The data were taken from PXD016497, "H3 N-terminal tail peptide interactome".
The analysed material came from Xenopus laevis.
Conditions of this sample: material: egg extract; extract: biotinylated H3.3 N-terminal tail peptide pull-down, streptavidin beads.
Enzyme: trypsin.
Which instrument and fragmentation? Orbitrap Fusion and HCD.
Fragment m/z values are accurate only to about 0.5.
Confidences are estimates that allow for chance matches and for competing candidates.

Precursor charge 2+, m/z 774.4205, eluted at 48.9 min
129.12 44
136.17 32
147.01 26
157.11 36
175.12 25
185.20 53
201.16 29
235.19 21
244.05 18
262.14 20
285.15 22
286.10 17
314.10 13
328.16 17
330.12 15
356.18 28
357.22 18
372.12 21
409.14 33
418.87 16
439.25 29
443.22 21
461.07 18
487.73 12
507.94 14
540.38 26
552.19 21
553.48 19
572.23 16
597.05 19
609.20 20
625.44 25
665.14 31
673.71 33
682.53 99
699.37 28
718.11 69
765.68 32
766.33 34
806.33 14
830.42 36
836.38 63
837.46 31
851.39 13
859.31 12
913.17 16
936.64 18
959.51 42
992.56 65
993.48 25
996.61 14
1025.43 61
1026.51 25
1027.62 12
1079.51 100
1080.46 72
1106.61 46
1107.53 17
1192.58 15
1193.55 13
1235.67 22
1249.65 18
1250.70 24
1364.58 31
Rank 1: IANGLSGVHFIYTR (confidence 0.99)
Mass error: +0.5 ppm
Matched intensity: 51%
Bond coverage: 11 of 13
Source protein: Heterogeneous nuclear ribonucleoprotein H1 S homeolog isoform X1 (hnrnph1.S, A0A8J0UUE0)
Residues: 35-48
Stretches of unproven order: G7-V8, Y12-T13
Fragment matches: immonium Y = 136.17, a2+ or y1-H2O+ = 157.11, y1+ = 175.12, b2+ = 185.20, a4+ = 328.16, b4+ = 356.18, y3+ = 439.25, y9++ = 540.38, y4+ = 552.19, y10++ = 597.05, y11++ = 625.44, y12++ = 682.53, y5+ = 699.37, y13++ = 718.11, precursor-H2O++ = 765.68, y6+ = 836.38, y6+ isotope = 837.46, y8+ = 992.56, y8+ isotope = 993.48, b10+ = 996.61, y9+ = 1079.51, y9+ isotope = 1080.46, y10+ = 1192.58, y10+ isotope = 1193.55, y11+ = 1249.65